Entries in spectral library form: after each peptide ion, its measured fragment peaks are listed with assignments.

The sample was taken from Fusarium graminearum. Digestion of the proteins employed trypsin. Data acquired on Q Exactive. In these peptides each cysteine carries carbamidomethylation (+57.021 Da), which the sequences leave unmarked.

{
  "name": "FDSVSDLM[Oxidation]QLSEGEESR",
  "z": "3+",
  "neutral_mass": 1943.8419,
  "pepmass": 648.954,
  "data": [[793.33,999,"y7"],[577.26,452,"y5"],[906.42,282,"y8"],[706.30,241,"y6"],[263.10,183,"b2"],[262.15,178,"y2"],[1034.47,163,"y9"],[235.11,134,"a2"],[332.12,112,"b3-H2O"],[350.14,95,"b3"],[1017.45,91,"y9-NH3"],[217.10,83],[391.19,76,"y3"],[764.35,76,"b7"],[746.33,70,"b7-H2O"],[276.10,68,"M[Oxidation]Q internal"],[651.26,65,"b6"],[175.12,64,"y1"],[389.19,61,"LM[Oxidation]Q internal"],[463.19,56,"SDLM[Oxidation] internal"],[520.24,55,"y4"],[431.19,53,"b4-H2O"],[316.15,49,"SDL internal"],[1016.47,48,"y9-H2O"],[159.11,47,"SV-CO internal"],[456.20,47],[518.27,45],[809.44,44],[591.25,44],[403.20,41],[187.11,41,"SV internal"],[688.29,41,"y6-H2O"],[1039.44,38,"b9"],[775.32,37,"y7-H2O"],[573.74,37],[376.15,36,"DLM[Oxidation] internal"],[197.13,35],[633.26,34,"b6-H2O"],[574.23,34],[893.37,33,"b8-H2O"],[284.12,31,"DSV-H2O internal"],[165.07,31],[1117.51,31,"y10-CH4SO"],[371.16,30],[189.09,29],[888.41,28,"y8-H2O"],[975.45,27],[577.35,27],[615.24,26],[227.10,26],[191.12,25],[136.08,25],[615.81,25],[1036.53,25],[999.44,24],[847.39,24],[217.08,24],[382.68,24],[704.33,23],[1181.51,23,"y10"],[536.24,23,"b5"],[504.21,23],[421.21,23],[739.30,23],[385.18,22],[180.10,22],[632.29,21],[245.13,20,"y2-NH3"],[214.16,20],[203.07,20,"DS internal"],[808.42,20],[718.34,20],[316.12,20,"EGE internal"],[261.13,20,"LM[Oxidation] internal"],[445.18,20],[599.28,20],[356.16,18],[728.32,18],[892.38,18],[147.11,18],[498.16,18],[298.14,18,"SDL-H2O internal"],[480.22,18],[719.33,18],[302.14,18,"DSV internal"],[532.20,17],[713.36,17],[623.35,17],[325.19,17],[484.24,17],[559.25,17,"y5-H2O"],[508.74,17,"y9-H2O 2+"],[338.18,16],[560.23,16,"y5-NH3"],[185.09,16],[564.74,16],[373.18,16,"y3-H2O"],[736.35,15,"a7"],[242.08,15],[158.09,15,"y1-NH3"]]
}
Chance of being right: 0.99

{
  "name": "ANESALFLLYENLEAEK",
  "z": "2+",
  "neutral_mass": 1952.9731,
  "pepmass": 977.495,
  "data": [[995.47,999,"y8"],[1221.64,749,"y10"],[1368.71,743,"y11"],[1108.56,738,"y9"],[832.41,352,"y7"],[1481.80,333,"y12"],[703.37,296,"y6"],[186.09,291,"b2"],[476.24,259,"y4"],[347.19,252,"y3"],[244.09,242,"NE internal"],[315.13,235,"b3"],[569.26,226,"b6-NH3"],[367.12,212],[438.16,197],[586.29,190,"b6"],[455.19,186,"b5-H2O"],[589.32,184,"y5"],[384.15,175,"b4-H2O"],[385.13,149,"b4-NH3"],[716.33,145,"b7-NH3"],[733.35,135,"b7"],[456.17,134,"b5-NH3"],[473.20,133,"b5"],[169.06,129,"b2-NH3"],[407.16,125,"YEN internal"],[402.16,124,"b4"],[1553.83,112,"y13 M+1"],[298.10,112,"b3-NH3"],[846.44,110,"b8"],[523.25,110],[541.26,110],[313.12,110,"NES-H2O internal"],[1639.86,103,"y14"],[688.33,103],[357.18,103,"ENL internal"],[383.19,102],[458.22,101,"y4-H2O"],[520.24,100,"LYEN internal"],[374.24,99,"LFL internal"],[272.16,96,"SAL internal"],[270.11,94,"ESA-H2O internal"],[261.16,94,"LF internal"],[814.40,92,"y7-H2O"],[147.11,91,"y1"],[704.36,90],[226.08,90,"NE-H2O internal"],[551.25,86],[276.16,84,"y2"],[293.11,83,"YE internal"],[829.42,75,"b8-NH3"],[410.17,73],[331.13,73,"NES internal"],[258.14,73,"y2-H2O"],[1552.83,72,"y13"],[720.32,70],[254.15,68,"SAL-H2O internal"],[288.12,66,"ESA internal"],[902.54,64],[136.08,62,"immonium Y"],[698.31,62],[141.07,61],[233.16,58,"LF-CO internal"],[633.33,57],[762.37,57],[816.39,57],[341.15,56],[557.25,55],[277.15,55,"LY internal"],[828.43,53,"b8-H2O"],[568.27,53,"b6-H2O"],[228.13,52,"NL internal"],[401.21,51],[645.29,51],[515.25,50],[686.35,50,"y6-NH3"],[575.25,49],[243.13,48,"LE internal"],[428.22,48,"NLEA internal"],[514.30,47],[195.08,47],[498.22,45],[815.39,44],[582.28,44],[391.23,44],[558.29,44,"a6"],[212.10,43],[893.48,43],[1076.55,43],[634.32,43],[326.15,42],[616.30,42],[470.23,42],[445.28,42,"ALFL internal"],[603.24,41],[1022.50,41],[532.32,41],[876.46,41],[355.20,41],[849.35,41]]
}
Chance of being right: 0.99

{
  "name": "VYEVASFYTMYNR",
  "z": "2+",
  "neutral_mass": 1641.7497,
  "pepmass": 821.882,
  "data": [[1152.52,999,"y9"],[235.14,946,"a2"],[1081.48,850,"y8"],[263.14,767,"b2"],[392.18,708,"b3"],[136.08,649,"immonium Y"],[847.38,435,"y6"],[1251.59,415,"y10"],[1380.63,379,"y11"],[293.11,366,"YE internal"],[994.45,316,"y7"],[684.31,260,"y5"],[175.12,135,"y1"],[583.27,127,"y4"],[452.23,113,"y3"],[463.21,112],[201.12,107,"EV-CO internal"],[265.12,91,"YT internal"],[183.11,81],[289.16,71,"y2"],[272.14,69,"y2-NH3"],[229.12,69,"EV internal"],[1134.51,67,"y9-H2O"],[491.25,63,"b4"],[435.20,62,"y3-NH3"],[300.16,54,"EVA internal"],[364.19,53,"a3"],[1362.62,52,"y11-H2O"],[120.08,52,"immonium F"],[171.11,48,"VA internal"],[1063.48,47],[1064.47,46],[479.23,45],[369.18,38],[461.20,36],[830.36,36,"y6-NH3"],[418.20,34],[517.26,32],[282.15,30,"EVA-H2O internal"],[374.17,29,"b3-H2O"],[481.21,29],[702.50,27],[316.17,27],[608.28,26],[351.17,24],[1234.58,24,"y10-H2O M+1"],[240.13,23,"VAS-H2O internal"],[1544.70,23,"y12 M+1"],[1233.57,23,"y10-H2O"],[334.18,23],[207.11,22],[1037.46,22],[412.19,22,"FYT internal"],[211.11,22,"EV-H2O internal"],[679.31,22],[1108.49,22],[549.21,21],[562.29,21,"b5"],[387.20,20],[399.22,20],[977.42,20,"y7-NH3"],[347.16,19],[394.18,19,"FYT-H2O internal"],[566.24,19,"y4-NH3"],[258.15,19,"VAS internal"],[516.25,19],[420.18,18],[1065.45,18],[143.12,18,"VA-CO internal"],[667.29,18,"y5-NH3"],[270.18,18],[829.36,17,"y6-H2O"],[1543.69,17,"y12"],[499.22,16],[378.15,16,"YTM-H2O internal"],[666.30,16,"y5-H2O"],[353.22,16],[1364.60,16],[1117.50,16],[498.24,15],[311.14,15,"FY internal"],[129.10,15],[532.24,15,"y8-H2O 2+"],[552.25,15],[244.17,14],[332.16,14],[640.29,14],[364.15,14],[295.11,14,"MY internal"],[381.21,14],[976.43,14,"y7-H2O"],[158.09,14,"y1-NH3"],[396.16,14,"YTM internal"],[276.09,14],[119.05,13],[446.23,13],[272.16,13],[560.28,13],[185.16,12],[178.05,12]]
}
Chance of being right: 0.99

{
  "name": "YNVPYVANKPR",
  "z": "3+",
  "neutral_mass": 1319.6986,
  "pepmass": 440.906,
  "data": [[136.08,999,"immonium Y"],[684.42,251,"y6"],[585.35,242,"y5"],[235.14,200,"YV-CO internal"],[233.13,197,"PY-CO internal"],[278.11,194,"b2"],[472.77,187,"y8 2+"],[847.48,181,"y7"],[616.34,177],[261.12,162,"PY internal"],[233.09,118],[944.53,116,"y8"],[186.12,91,"NV-CO internal"],[129.10,83],[175.12,78,"y1"],[514.31,71,"y4"],[261.09,67,"b2-NH3"],[120.08,62],[272.17,60,"y2"],[119.05,59],[147.04,55],[360.19,51,"VPY internal"],[250.12,51,"a2"],[332.16,44],[715.41,44],[424.24,44,"y7 2+"],[322.19,44],[197.13,43,"VP internal"],[402.25,41],[294.15,38],[517.27,35],[263.14,35,"YV internal"],[110.07,29],[102.06,28],[342.71,27,"y6 2+"],[147.11,27],[607.36,26],[400.27,25,"y3"],[255.15,25,"y2-NH3"],[141.10,25],[529.27,23],[169.10,23],[130.09,22],[568.32,22,"y5-NH3"],[215.14,22],[524.25,22],[169.13,21,"VP-CO internal"],[226.12,21],[214.12,20,"NV internal"],[293.18,20,"y5 2+"],[101.07,18],[523.25,18],[104.05,18],[412.31,17],[830.45,17,"y7-NH3"],[113.07,16],[213.16,16],[191.08,15],[637.33,15],[197.09,14],[165.07,14],[329.15,14],[646.36,14],[158.09,13,"y1-NH3"],[205.10,13],[201.09,13],[847.32,13],[377.19,13],[116.07,12],[173.13,12],[429.22,12],[199.07,12],[185.17,12],[673.37,12,"PYVANK internal"],[464.26,12,"y8-NH3 2+"],[174.06,12],[266.15,12],[160.10,11],[112.09,11,"immonium R-NH3"],[115.09,11],[226.08,11],[315.52,11,"y8 3+"],[159.09,11],[129.07,11],[667.39,11,"y6-NH3"],[201.12,11],[155.08,10],[167.05,10],[127.09,10],[92.28,10],[210.03,10]]
}
Chance of being right: 0.99